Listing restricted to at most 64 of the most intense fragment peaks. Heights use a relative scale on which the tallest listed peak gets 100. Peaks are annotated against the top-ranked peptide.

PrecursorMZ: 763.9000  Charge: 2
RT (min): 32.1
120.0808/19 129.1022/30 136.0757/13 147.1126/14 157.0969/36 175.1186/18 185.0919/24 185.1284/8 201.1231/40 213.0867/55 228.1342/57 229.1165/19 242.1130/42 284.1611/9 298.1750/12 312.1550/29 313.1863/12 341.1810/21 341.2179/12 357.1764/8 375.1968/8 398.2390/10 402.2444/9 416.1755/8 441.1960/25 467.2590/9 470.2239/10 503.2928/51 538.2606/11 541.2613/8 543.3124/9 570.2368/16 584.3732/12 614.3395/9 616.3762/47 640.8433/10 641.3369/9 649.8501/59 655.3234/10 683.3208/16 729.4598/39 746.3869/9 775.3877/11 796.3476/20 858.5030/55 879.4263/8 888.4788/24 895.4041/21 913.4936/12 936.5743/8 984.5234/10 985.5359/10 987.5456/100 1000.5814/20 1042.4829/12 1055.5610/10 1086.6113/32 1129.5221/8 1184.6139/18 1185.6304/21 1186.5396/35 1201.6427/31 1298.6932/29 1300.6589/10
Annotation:
y1 +R: 175.1186
y3 +QV: 402.2444
y4 +T: 503.2928
y5 +I: 616.3762
y6 +L: 729.4598
y7 +E: 858.5030
y8 +Q[+0.9840]: 987.5456
y9 +V: 1086.6113
y10 +D: 1201.6427
y11 +P: 1298.6932
y11++: 649.8501
b2 +DL: 229.1165
b4 +PD: 441.1960
y10-NH3: 1184.6139
y11-H2O++: 640.8433
y11-NH3++: 641.3369
a2: 201.1231
a3: 298.1750
internal PD-CO: 185.0919
internal PD: 213.0867
internal QV: 228.1342
internal PDV: 312.1550
internal PDVQ[+0.9840]E: 570.2368
internal PDVQ[+0.9840]EL: 683.3208
ID: DLPDVQ[+0.9840]ELITQVR
Posterior probability: 0.90
Mass error: -8.7 ppm | Matched intensity: 58% | From protein: Signal recognition particle subunit SRP68 (SRP68, Q9UHB9) | Protein positions: 509-521 | Organism: Homo sapiens | Precursor neutral mass: 1525.785 Da | Residues whose order the peaks leave open: D1-L2, Q11-V12

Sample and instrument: Organism: Homo sapiens. Sample conditions: run type: fraction series; strain: HEK293; material: cells; fraction: 03. The digesting enzyme was trypsin. Fragment ions were generated by HCD.